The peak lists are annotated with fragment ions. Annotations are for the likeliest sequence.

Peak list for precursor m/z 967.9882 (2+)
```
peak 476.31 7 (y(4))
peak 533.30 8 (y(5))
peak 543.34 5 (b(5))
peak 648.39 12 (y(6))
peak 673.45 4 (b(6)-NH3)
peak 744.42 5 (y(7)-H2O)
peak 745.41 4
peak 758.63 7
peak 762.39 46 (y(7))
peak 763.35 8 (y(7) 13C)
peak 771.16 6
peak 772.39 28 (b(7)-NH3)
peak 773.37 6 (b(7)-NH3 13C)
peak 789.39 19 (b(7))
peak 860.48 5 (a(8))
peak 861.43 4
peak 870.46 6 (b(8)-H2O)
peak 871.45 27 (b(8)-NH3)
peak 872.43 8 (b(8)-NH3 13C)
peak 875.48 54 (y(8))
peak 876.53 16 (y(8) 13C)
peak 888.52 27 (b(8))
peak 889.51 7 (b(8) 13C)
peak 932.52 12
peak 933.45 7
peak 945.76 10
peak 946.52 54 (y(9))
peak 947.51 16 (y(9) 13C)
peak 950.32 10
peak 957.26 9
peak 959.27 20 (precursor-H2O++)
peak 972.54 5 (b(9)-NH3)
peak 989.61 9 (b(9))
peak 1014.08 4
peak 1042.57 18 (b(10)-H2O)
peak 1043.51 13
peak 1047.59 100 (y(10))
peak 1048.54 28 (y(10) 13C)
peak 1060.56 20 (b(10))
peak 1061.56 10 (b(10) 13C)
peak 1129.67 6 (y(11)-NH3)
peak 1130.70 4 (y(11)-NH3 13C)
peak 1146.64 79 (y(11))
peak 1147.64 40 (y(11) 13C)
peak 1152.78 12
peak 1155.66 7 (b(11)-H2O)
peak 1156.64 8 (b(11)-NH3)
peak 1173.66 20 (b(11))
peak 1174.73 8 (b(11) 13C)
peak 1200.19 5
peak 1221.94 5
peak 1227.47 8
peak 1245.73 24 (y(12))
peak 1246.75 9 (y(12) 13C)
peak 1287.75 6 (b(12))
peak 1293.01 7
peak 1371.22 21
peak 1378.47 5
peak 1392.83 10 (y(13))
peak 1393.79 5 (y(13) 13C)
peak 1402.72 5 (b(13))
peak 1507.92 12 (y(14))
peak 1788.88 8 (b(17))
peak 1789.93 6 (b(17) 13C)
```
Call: LNAEDFVVTALNDGSLEK
Confidence in the match: almost certain, 99%
Modified residues: none
Formula: C84H135N21O31
Calculated monoisotopic mass: 1933.9633 Da
Mass error: -0.7 ppm
Backbone bonds with an ion: 12 of 17
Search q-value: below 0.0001
Measured neutral mass: 1933.962 Da

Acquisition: Organism: Eubacterium limosum. Sample details: strain: ATCC 8486; material: cells; medium: defined medium with 50 mM proline betaine; treatment: growth substrate proline betaine. For digestion, trypsin was used. Measurements were performed with Orbitrap Fusion as the instrument. Expect fragment mass errors of up to 0.5 m/z.